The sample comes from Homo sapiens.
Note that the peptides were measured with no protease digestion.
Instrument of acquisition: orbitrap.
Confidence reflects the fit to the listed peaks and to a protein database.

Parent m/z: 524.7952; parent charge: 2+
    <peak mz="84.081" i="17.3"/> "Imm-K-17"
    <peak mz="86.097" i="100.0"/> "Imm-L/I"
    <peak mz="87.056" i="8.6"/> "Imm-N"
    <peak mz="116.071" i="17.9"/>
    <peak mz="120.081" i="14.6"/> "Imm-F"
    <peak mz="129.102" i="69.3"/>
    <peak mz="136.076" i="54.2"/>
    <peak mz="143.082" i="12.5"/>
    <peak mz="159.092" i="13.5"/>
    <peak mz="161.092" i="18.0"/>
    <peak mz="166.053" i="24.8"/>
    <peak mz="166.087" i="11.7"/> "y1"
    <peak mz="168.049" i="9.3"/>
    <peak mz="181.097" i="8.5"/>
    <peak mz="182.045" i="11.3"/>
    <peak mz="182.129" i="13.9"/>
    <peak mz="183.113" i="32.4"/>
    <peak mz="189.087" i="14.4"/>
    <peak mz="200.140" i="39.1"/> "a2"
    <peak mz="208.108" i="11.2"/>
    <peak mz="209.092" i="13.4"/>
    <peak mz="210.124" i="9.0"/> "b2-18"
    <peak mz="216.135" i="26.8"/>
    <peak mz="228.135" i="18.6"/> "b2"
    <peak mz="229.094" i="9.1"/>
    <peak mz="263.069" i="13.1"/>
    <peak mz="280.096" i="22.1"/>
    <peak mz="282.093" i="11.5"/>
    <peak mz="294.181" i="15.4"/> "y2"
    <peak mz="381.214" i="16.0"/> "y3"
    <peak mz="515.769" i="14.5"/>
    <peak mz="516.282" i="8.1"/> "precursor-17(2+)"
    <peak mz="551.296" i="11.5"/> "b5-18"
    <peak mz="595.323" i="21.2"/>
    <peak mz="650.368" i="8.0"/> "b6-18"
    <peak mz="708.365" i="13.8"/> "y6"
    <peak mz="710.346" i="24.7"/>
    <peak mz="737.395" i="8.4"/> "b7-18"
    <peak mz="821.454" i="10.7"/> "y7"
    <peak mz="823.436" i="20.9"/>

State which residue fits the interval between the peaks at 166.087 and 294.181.
Spacing 128.094 -> lysine (K), residue mass 128.095.

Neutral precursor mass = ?
Mass (neutral) 1047.576 Da, computed as (m/z − 1.00728) × 2.

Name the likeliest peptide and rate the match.
QVINNVSKF
How sure: very high

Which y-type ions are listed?
y1, y2, y3, y6 and y7.

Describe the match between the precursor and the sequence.
The error is +4.3 ppm, given a calculated m/z of 524.7929.

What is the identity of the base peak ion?
The peak at m/z 86.097 comes from Imm-L/I, that is, the immonium ion of leucine or isoleucine.